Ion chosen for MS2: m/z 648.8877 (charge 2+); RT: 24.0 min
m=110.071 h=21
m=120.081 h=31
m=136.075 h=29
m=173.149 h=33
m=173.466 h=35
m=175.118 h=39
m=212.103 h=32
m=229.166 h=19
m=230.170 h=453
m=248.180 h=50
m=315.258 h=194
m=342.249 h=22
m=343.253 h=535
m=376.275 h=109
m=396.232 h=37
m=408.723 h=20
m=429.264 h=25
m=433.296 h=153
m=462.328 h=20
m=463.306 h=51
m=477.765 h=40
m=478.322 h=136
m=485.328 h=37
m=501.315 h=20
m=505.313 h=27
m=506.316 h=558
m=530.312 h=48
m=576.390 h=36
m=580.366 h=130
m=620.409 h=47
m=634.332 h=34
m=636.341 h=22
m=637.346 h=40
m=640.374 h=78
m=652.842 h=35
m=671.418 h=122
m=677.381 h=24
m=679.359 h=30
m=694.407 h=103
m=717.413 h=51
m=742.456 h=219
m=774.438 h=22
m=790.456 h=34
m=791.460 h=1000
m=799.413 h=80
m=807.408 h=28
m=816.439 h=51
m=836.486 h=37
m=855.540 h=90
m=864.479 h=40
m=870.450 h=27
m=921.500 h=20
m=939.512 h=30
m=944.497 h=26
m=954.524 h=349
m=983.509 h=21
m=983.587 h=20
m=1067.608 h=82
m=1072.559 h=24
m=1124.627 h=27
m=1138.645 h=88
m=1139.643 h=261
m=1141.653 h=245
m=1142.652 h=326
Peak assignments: 376.275 = y1, 433.296 = y2, 580.366 = y3, 694.407 = y4, 791.460 = y5, 396.232 = y5^2, 954.524 = y6, 477.765 = y6^2, 343.253 = b1, 506.316 = b2, 717.413 = b4, 864.479 = b5, 921.500 = b6, 677.381 = y4-NH3, 774.438 = y5-NH3, 315.258 = a1, 478.322 = a2, 836.486 = a5, 640.374 = parent-NH3^2, 212.103 = internal PN, 120.081 = imm(F), 136.075 = imm(Y), 230.170 = whole tag
Best match: (tmt)-LYPNFGK(tmt)
Estimated confidence: high
Elemental formula: C57[13C]8H99N11[15N]2O14
Theoretical neutral mass: 1295.7644 Da
Precursor error: -2.7 ppm
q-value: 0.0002
Source protein: V-type proton ATPase subunit (CTHT_0006530, G0RYF7)
Protein's organism: Chaetomium thermophilum
Measured neutral mass: 1295.761 Da
Residues whose order the peaks leave open: none

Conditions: Sampled organism(s): Thermochaetoides thermophila. Sample details: strain: CGMCC 3.17990; material: mycelium; medium: CCM medium; time: 3 days growth; temperature: 30, 50 and 55 °C mixed in one TMT set; fraction: 10. The proteins underwent trypsin digestion. Spectra from Q Exactive Plus, fragmentation method HCD.